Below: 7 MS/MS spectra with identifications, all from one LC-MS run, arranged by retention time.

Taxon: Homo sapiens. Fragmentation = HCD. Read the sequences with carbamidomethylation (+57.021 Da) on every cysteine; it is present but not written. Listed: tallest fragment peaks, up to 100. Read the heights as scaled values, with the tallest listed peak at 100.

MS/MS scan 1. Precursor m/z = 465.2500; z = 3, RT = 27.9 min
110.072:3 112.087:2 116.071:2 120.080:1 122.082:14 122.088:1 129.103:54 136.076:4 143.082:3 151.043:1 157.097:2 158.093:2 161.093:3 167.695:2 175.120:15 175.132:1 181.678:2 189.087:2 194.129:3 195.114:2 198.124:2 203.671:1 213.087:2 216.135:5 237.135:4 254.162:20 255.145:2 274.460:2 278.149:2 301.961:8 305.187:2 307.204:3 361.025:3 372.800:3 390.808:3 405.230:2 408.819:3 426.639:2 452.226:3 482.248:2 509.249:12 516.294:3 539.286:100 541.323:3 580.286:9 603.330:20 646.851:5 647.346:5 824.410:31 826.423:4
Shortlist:
1) TSKPRPFAGGGYR 0.99
Mods: none; Elemental formula: C62H96N20O17; Cleavages seen: 8 of 12; From protein: NSFL1 cofactor p47 (NSFL1C, Q9UNZ2)
Interpreted peaks:
ion	m/z
immonium R-NH3	112.09
immonium F	120.08
immonium Y	136.08
y1-NH3+	158.09
a2+	161.09
y1+	175.12
b2+	189.09
int SK-H2O	198.12
int SK	216.14
int PR	254.16
y4+	452.23
y9-NH3++	482.25
y5+	509.25
y10++	539.29
y6+	580.29
y11++	603.33
y12++	646.85
y8+	824.41

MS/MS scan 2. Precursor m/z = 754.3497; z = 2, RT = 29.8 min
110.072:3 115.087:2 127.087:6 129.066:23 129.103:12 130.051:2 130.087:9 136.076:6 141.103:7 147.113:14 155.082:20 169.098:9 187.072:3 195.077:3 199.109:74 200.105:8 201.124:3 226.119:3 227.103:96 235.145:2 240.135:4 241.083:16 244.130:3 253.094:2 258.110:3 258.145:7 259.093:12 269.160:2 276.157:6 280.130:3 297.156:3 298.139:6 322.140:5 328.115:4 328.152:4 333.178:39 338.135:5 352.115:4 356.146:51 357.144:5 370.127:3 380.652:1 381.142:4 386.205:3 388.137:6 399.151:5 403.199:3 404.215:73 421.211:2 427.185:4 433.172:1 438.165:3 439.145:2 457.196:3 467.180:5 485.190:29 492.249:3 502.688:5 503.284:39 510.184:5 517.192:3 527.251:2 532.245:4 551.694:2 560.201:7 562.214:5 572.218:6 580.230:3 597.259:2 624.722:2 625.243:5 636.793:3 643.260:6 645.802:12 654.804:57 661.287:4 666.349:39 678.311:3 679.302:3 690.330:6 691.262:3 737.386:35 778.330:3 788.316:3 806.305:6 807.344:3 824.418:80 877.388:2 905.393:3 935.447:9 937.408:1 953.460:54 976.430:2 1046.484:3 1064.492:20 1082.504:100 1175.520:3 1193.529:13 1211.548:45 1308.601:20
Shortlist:
1) GAAPEEESAYVAGEK 0.99
Mods: none; Elemental formula: C64H98N16O26; Cleavages seen: 13 of 14; From protein: NSFL1 cofactor p47 (NSFL1C, Q9UNZ2)
Interpreted peaks:
ion	m/z
b2+	129.07
y1-H2O+	129.10
y1-NH3+	130.09
immonium Y	136.08
int AP-CO	141.10
y1+	147.11
int AP	169.10
int GE	187.07
int PE-CO	199.11
b3+	200.11
int PE	227.10
int AAP	240.14
int EE-H2O	241.08
int AGE	258.11
y2-H2O+	258.15
int EE	259.09
a4+	269.16
y2+	276.16
int APE-H2O	280.13
b4+	297.16
int APE	298.14
int SAY	322.14
y3+	333.18
int PEE-H2O	338.14
int PEE	356.15
int EEE-H2O	370.13
y4-H2O+	386.21
int EEE	388.14
y4+	404.22
int SAYV	421.21
int APEE	427.19
int PEEE	485.19
y5+	503.28
int PEEES	572.22
int PEEESA	643.26
y12-H2O++	645.80
y12++	654.80
y6+	666.35
y7+	737.39
y8+	824.42
y9-H2O+	935.45
y9+	953.46
y10-H2O+	1064.49
y10+	1082.50
b12+	1175.52
y11-H2O+	1193.53
y11+	1211.55
y12+	1308.60

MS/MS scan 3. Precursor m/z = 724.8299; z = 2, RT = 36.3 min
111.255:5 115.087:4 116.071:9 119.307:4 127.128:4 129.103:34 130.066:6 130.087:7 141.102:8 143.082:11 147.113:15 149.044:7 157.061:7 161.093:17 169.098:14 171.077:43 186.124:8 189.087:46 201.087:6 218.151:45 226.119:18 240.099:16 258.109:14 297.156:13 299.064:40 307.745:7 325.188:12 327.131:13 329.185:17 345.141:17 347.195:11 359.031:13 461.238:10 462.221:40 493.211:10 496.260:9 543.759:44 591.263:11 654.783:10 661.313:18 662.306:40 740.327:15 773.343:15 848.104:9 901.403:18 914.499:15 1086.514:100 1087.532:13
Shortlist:
1) STSSPAQQAEN[Deamidated]EAK 0.98
Mods: deamidation on N11; Elemental formula: C57H93N17O27; Cleavages seen: 8 of 13; From protein: NSFL1 cofactor p47 (NSFL1C, Q9UNZ2)
Interpreted peaks:
ion	m/z
y1-H2O+	129.10
y1-NH3+	130.09
int PA-CO	141.10
y1+	147.11
a2+	161.09
int PA	169.10
b2-H2O+	171.08
b2+	189.09
int AE	201.09
y2+	218.15
b3-H2O+	258.11
int PAQ	297.16
y3-H2O+	329.19
b4-H2O+	345.14
y3+	347.20
y4+	462.22
y10++	543.76
y5+	591.26
y6+	662.31
y10+	1086.51

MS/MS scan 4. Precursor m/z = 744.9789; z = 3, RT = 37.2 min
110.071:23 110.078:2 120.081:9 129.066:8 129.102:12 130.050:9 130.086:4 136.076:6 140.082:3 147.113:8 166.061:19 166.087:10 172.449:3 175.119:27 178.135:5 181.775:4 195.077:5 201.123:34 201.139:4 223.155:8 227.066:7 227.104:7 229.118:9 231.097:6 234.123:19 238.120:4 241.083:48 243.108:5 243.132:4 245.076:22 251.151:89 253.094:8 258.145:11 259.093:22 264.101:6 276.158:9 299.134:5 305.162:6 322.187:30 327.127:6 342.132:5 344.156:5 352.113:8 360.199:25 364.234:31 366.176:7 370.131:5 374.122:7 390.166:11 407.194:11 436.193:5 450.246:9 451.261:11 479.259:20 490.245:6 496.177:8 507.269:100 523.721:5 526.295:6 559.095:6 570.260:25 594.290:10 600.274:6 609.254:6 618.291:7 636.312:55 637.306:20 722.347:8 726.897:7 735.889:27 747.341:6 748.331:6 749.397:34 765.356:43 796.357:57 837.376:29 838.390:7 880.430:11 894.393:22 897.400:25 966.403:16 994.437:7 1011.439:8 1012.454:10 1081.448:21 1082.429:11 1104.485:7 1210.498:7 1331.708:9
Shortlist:
1) DLIHDQDEDEEEEEGQRF 0.99
Mods: none; Elemental formula: C91H133N25O41; Cleavages seen: 15 of 17; From protein: NSFL1 cofactor p47 (NSFL1C, Q9UNZ2)
Interpreted peaks:
ion	m/z
immonium H	110.07
immonium F	120.08
y1+	166.09
a2+	201.12
b2+	229.12
y2-NH3+	305.16
y2+	322.19
int LIH	364.23
int IHD	366.18
int EDE	374.12
y3+	450.25
b4+	479.26
y4-NH3+	490.25
int HDQD	496.18
y4+	507.27
b5+	594.29
y5-H2O+	618.29
y5+	636.31
b6+	722.35
y6-H2O+	747.34
y6-NH3+	748.33
y6+	765.36
b7+	837.38
y7+	894.39
b8+	966.40
b9+	1081.45
b10+	1210.50

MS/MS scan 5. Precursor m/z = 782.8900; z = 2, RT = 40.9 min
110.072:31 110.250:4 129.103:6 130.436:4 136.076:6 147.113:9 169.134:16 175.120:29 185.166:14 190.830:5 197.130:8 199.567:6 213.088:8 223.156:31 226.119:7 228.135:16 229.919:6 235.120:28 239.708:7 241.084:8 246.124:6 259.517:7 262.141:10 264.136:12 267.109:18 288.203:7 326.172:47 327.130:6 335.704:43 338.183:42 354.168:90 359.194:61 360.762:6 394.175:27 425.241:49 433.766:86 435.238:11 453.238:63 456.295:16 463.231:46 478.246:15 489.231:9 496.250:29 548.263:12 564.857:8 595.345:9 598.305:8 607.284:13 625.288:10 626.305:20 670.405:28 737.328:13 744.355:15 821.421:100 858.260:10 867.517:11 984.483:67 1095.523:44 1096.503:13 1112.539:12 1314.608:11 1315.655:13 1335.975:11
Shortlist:
1) [Gln->pyro-Glu]-QELVQYPVEHPDK 0.99
Mods: cyclisation to pyroglutamate on the N-terminus; Elemental formula: C71H105N17O23; Cleavages seen: 10 of 12; From protein: Transitional endoplasmic reticulum ATPase (VCP, P55072)
Interpreted peaks:
ion	m/z
immonium H	110.07
y1-H2O+	129.10
immonium Y	136.08
y1+	147.11
int PV-CO	169.13
int PV	197.13
a2+	213.09
int VQ	228.14
int HP	235.12
b2+	241.08
y2+	262.14
int EH	267.11
a3+	326.17
b3+	354.17
y3+	359.19
a4+	425.24
b4+	453.24
int PVEH	463.23
y4-H2O+	478.25
y4+	496.25
y9-NH3++	548.26
y5-H2O+	607.28
y5+	625.29
b6+	744.36
y7+	821.42
y8+	984.48
y9-NH3+	1095.52
y9+	1112.54

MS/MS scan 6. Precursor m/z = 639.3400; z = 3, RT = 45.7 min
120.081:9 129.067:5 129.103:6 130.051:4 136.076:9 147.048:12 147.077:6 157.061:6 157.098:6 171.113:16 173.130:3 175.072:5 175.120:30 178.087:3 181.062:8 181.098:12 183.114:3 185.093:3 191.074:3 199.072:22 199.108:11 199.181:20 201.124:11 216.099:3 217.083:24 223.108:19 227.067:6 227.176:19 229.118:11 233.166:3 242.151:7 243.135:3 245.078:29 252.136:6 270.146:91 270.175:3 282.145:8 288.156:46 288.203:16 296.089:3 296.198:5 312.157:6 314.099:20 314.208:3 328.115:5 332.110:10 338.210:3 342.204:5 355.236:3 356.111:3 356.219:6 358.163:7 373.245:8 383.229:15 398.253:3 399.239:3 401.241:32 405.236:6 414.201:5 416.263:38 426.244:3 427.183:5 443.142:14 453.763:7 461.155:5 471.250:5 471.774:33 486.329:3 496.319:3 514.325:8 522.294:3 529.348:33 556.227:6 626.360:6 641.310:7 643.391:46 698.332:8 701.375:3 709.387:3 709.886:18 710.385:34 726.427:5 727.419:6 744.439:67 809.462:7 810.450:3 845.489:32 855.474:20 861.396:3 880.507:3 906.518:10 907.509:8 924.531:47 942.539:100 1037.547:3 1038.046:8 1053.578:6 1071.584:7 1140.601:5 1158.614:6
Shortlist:
1) SSILIDESEPTTNIQIR 0.99
Mods: none; Elemental formula: C81H138N22O31; Cleavages seen: 14 of 16; From protein: NSFL1 cofactor p47 (NSFL1C, Q9UNZ2)
Interpreted peaks:
ion	m/z
a2+	147.08
b2-H2O+	157.06
int PT-CO	171.11
int SI-CO	173.13
b2+	175.07
y1+	175.12
int PT-H2O	181.10
int SI-H2O	183.11
int ES-H2O	199.07
int PT	199.11
int IL-CO	199.18
int SI	201.12
int TN	216.10
int ES	217.08
int DE-H2O	227.07
int IL	227.18
int ID	229.12
int IQ	242.15
int DE	245.08
b3-H2O+	270.15
b3+	288.16
y2+	288.20
int SIL-H2O	296.20
int DES-H2O	314.10
int SIL	314.21
int DES	332.11
int LID	342.20
int IQI	355.24
int IDE	358.16
a4+	373.25
b4-H2O+	383.23
y3-H2O+	398.25
y3-NH3+	399.24
b4+	401.24
int PTTN	414.20
y3+	416.26
int DESE	461.16
int LIDE	471.25
y8++	471.77
a5+	486.33
b5-H2O+	496.32
b5+	514.33
y4+	529.35
y5-NH3+	626.36
y5+	643.39
y6-H2O+	726.43
y6-NH3+	727.42
y6+	744.44
y7+	845.49
y8-H2O+	924.53
y8+	942.54
y9-H2O+	1053.58
y9+	1071.58
y10-H2O+	1140.60
y10+	1158.61

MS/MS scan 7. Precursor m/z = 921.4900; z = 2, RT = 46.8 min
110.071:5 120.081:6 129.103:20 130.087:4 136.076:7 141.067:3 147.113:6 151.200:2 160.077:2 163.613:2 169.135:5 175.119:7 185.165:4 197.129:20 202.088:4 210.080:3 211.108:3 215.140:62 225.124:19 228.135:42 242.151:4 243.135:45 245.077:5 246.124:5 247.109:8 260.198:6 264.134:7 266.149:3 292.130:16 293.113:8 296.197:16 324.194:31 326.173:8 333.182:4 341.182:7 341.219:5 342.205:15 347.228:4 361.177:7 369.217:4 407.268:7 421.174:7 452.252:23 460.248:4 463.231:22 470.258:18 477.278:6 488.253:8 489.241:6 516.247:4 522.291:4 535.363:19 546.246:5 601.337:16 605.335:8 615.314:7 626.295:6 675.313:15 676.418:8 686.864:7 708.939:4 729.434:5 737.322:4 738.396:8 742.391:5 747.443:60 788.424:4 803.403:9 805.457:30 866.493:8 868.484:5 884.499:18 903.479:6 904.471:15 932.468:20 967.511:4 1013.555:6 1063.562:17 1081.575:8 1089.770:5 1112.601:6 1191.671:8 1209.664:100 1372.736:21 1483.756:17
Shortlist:
1) ELVQYPVEHPDKFLK 0.90
Mods: none; Elemental formula: C87H132N20O24; Cleavages seen: 12 of 14; From protein: Transitional endoplasmic reticulum ATPase (VCP, P55072)
Interpreted peaks:
ion	m/z
immonium H	110.07
immonium F	120.08
y1-H2O+	129.10
y1-NH3+	130.09
immonium Y	136.08
y1+	147.11
int PV-CO	169.14
int PV	197.13
a2+	215.14
b2-H2O+	225.12
int VQ	228.14
b2+	243.14
y2+	260.20
int QY-CO	264.13
int QY	292.13
b3-H2O+	324.19
int PVE	326.17
int PDK	341.18
int LVQ	341.22
b3+	342.21
y3+	407.27
b4-H2O+	452.25
int PVEH	463.23
b4+	470.26
int VQYP	488.25
y4+	535.36
int PDKFL	601.34
y10++	605.34
b5-H2O+	615.31
int PVEHPD	675.31
y11++	686.86
y6-H2O+	729.43
y12-NH3++	742.39
y6+	747.44
y7-H2O+	866.49
y7+	884.50
y8+	1013.56
y9+	1112.60
y10-H2O+	1191.67
y10+	1209.66
y11+	1372.74
y12-NH3+	1483.76